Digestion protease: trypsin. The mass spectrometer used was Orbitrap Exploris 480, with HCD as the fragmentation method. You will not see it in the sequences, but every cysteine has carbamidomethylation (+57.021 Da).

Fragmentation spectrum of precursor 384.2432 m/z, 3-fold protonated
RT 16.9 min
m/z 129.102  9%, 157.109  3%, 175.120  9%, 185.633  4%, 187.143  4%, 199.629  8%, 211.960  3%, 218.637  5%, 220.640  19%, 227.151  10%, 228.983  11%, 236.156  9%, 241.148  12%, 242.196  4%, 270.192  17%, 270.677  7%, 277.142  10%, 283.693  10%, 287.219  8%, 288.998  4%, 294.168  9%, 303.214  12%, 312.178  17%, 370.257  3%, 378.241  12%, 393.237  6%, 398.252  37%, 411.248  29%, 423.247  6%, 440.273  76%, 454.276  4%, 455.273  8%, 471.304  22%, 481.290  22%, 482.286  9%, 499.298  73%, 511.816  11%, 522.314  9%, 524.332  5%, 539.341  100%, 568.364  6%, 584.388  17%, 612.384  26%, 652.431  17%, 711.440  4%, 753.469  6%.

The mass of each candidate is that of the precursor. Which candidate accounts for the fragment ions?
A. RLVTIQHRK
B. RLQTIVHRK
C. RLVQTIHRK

(B)
Matched b and y ion counts: 5 for A, 11 for B and 5 for C.

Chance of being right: 0.99
Annotation: 303.214 (y2); 440.273 (y3); 220.640 (y3^2+); 539.341 (y4); 652.431 (y5); 753.469 (y6); 270.192 (b2); 398.252 (b3); 199.629 (b3^2+); 499.298 (b4); 612.384 (b5); 129.102 (y1-H2O); 423.247 (y3-NH3); 522.314 (y4-NH3); 481.290 (b4-H2O); 241.148 (b4-H2O^2+); 242.196 (a2); 370.257 (a3); 471.304 (a4); 584.388 (a5); 378.241 (p-H2O^3+); 294.168 (int(HR)); 393.237 (int(VHR))